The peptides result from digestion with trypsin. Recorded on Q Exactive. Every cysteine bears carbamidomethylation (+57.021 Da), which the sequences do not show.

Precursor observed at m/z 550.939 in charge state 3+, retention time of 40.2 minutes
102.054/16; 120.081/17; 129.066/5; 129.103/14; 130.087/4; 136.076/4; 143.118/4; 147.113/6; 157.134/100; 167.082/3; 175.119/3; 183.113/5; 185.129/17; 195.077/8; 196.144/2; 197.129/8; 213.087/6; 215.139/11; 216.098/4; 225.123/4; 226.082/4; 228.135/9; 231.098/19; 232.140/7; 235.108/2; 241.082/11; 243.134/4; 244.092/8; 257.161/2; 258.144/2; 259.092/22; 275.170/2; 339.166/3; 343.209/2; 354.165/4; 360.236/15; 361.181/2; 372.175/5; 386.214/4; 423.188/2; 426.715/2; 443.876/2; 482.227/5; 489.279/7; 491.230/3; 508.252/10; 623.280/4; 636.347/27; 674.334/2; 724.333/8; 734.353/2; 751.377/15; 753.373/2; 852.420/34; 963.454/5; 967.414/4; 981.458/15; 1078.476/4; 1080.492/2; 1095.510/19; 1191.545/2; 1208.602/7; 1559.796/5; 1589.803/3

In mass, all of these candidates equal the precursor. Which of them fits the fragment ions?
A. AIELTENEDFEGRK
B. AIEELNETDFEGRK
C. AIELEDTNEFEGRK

B
b and y ions matched in the spectrum: 6 for A, 12 for B and 6 for C.

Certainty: very high
Annotation:
a2 157.134
y7 852.420
y5 636.347
int EE 259.092
int ET 231.098
y9 1095.510
b2 185.129
Imm-F 120.081
Imm-E 102.054
y6 751.377
y3 360.236
y8 981.458
y1-H2O 129.103
int IE-CO 215.139
int EE-H2O 241.082
int LN 228.135
int NE 244.092
y10 1208.602
y4 489.279
y1 147.113
int ET-H2O 213.087
y8-H2O 963.454
y8-H2O²⁺ 482.227
int IEE 372.175
int IE 243.134
int NE-H2O 226.082
y9-NH3 1078.476
int NE-CO 216.098
int IEE-H2O 354.165
y1-NH3 130.087
int IE-H2O 225.123
y8²⁺ 491.230
y7²⁺ 426.715
y3-NH3 343.209
y6-NH3 734.353